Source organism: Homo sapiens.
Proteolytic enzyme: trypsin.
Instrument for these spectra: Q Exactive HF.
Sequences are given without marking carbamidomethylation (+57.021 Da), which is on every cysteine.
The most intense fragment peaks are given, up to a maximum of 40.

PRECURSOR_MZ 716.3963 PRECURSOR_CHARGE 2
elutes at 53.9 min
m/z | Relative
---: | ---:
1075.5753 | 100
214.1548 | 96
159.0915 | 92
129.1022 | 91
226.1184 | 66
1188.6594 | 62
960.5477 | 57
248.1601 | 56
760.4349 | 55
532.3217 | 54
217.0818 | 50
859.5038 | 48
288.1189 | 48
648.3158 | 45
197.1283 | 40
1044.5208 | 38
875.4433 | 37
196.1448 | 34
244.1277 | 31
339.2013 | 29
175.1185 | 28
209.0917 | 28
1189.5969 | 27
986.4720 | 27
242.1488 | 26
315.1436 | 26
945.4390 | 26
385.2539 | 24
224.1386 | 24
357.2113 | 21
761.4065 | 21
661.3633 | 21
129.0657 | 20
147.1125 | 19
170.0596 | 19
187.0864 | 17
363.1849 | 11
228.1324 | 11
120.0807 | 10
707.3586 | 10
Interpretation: DKLDTVVEFPIR (confidence 0.99)
Formula: C65H106N16O20 | Calculated monoisotopic mass: 1430.7769 Da | Error: +0.8 ppm | Backbone bonds with an ion: 9 of 11 | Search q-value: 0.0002 | Taxon: Homo sapiens | Observed mass: 1430.778 Da | Residues whose order the peaks leave open: D1-K2, P10-I11
Assigned peaks:
y9: 1075.5753
b2-H2O: 226.1184
y10: 1188.6594
y8: 960.5477
y6: 760.4349
y4: 532.3217
y7: 859.5038
b2: 244.1277
b3-H2O: 339.2013
y1: 175.1185
y3: 385.2539
b3: 357.2113
y5: 661.3633
Imm-F: 120.0807
Another precursor seems to contribute: QIWQNLGLDDTK, charge 2, m/z 715.87; its peaks: y1 147.1125, b2 242.1488, y2 248.1601, y3 363.1849, y6 648.3158, y7 761.4065, y8 875.4433